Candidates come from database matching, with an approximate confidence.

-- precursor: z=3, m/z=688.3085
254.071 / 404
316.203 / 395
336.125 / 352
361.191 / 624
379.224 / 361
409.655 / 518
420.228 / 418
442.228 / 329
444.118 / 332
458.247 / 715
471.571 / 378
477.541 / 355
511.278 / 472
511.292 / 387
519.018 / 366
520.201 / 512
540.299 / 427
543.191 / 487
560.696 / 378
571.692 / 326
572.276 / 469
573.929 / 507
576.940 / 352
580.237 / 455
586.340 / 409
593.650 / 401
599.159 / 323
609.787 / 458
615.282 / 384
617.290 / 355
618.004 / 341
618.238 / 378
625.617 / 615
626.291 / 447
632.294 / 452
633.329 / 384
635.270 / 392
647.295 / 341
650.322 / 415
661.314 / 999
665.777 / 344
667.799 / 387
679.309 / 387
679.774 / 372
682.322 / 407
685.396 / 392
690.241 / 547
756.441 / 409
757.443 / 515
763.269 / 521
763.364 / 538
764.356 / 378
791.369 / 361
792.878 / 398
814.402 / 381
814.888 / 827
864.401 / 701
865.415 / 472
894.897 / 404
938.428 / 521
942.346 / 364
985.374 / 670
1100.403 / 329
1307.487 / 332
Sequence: STM[+15.9949]TTTC[+57.0215]QDAGHAVKPWR
Confidence: 0.60
Alternatives: something unlisted, 0.40
Ion assignments: b3 336.125; y2 361.191; y3 458.247; y9^2 511.292; b5-18 520.201; y4 586.340; y16^3 625.617; p-18^3 682.322; y5 685.396; y6 756.441; y13^2 763.364; y15^2 864.401; b12 1307.487

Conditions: Sample details: organism: Macaca fascicularis; material: sperm. Digestion protease: trypsin. Which instrument? timsTOF Pro.